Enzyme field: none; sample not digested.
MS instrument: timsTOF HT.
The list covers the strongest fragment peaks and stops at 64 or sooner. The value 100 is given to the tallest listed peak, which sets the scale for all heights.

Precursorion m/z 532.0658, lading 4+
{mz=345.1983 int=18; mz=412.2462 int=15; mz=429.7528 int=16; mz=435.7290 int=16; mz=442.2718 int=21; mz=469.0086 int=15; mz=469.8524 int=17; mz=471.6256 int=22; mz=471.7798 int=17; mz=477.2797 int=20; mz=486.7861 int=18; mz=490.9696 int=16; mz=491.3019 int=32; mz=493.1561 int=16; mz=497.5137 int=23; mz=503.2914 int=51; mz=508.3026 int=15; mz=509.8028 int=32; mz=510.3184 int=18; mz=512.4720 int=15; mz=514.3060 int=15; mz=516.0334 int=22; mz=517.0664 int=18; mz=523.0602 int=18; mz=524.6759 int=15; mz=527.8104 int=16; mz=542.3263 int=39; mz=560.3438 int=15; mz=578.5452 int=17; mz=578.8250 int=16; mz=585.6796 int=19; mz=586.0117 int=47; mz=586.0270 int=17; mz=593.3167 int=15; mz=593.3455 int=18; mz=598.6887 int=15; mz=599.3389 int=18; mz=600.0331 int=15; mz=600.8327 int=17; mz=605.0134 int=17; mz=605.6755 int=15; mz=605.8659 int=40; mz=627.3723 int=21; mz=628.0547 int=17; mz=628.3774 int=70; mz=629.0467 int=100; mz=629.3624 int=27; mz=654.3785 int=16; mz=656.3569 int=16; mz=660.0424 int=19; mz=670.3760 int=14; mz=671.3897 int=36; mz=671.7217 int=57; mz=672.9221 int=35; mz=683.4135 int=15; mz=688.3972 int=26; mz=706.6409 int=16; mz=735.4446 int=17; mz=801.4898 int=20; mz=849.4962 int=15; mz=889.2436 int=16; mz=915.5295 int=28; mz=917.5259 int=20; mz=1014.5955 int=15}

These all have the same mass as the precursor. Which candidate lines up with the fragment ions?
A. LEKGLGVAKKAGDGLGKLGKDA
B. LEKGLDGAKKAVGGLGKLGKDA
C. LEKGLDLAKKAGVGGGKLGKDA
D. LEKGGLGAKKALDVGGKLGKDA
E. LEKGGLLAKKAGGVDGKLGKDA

Pick B, LEKGLDGAKKAVGGLGKLGKDA. Matched ions (b and y): 8 for A, 14 for B, 8 for C, 6 for D and 6 for E.

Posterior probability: 99%
Assignments:
429.75,y9^2
471.63,y15^3
503.29,y5
527.81,prec-NH3^4
585.68,y19^3
605.87,b12^2
628.38,y20^3
654.38,b14-NH3^2
656.36,b6
670.38,y7-H2O
671.39,y21^3
671.72,y21^3 M+1
688.40,y7
735.44,y16^2
801.49,y8
849.50,y18^2
915.53,y10
1014.60,y11